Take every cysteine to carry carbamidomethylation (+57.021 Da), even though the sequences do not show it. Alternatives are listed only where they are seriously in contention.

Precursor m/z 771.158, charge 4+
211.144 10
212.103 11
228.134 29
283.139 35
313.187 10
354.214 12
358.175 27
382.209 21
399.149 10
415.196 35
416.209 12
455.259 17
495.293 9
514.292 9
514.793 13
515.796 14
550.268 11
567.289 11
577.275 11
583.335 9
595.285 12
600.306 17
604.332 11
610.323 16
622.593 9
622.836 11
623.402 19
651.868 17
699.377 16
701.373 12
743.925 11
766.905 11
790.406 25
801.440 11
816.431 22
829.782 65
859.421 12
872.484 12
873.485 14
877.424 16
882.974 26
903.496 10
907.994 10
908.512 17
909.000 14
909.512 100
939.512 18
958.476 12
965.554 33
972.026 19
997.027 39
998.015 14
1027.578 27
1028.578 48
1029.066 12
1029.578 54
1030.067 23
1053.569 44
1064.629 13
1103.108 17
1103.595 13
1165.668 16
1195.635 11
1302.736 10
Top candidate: QVFGYPGGAVLDIYDALHTVGGIDHVLVR - firm
Modifications: none
Explained intensity: 49%
Protein match: Acetolactate synthase isozyme 3 large subunit (ilvI, P00893)
Location: 21-49
Protein's organism: Escherichia coli
Measured neutral mass: 3080.603 Da
Assigned peaks: 212.103 is internal PGG; 228.134 is b_2; 283.139 is internal PGGA; 358.175 is b_3-NH3; 382.209 is internal PGGAV; 415.196 is b_4-NH3; 495.293 is internal PGGAVL; 567.289 is a_5; 577.275 is b_5-H2O; 583.335 is y_11++; 595.285 is b_5; 623.402 is y_5; 651.868 is y_12++; 743.925 is y_14++; 766.905 is parent-NH3++++; 801.440 is y_15++; 829.782 is y_24+++; 859.421 is b_9-H2O; 877.424 is b_9; 882.974 is y_16++; 939.512 is y_17++; 958.476 is b_10-H2O; 965.554 is y_9; 997.027 is y_18++; 1053.569 is y_19++; 1064.629 is y_10; 1103.108 is y_20++; 1165.668 is y_11; 1195.635 is y_23++; 1302.736 is y_12

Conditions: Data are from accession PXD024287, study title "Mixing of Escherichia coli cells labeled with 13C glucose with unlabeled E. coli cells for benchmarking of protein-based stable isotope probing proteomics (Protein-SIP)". The origin of the sample is Escherichia coli. Recorded for this sample: strain: K-12; material: cell pellet; medium: M9 minimal medium with glucose. Digestion protease: trypsin. Instrument: Q Exactive Plus (fragmentation by HCD).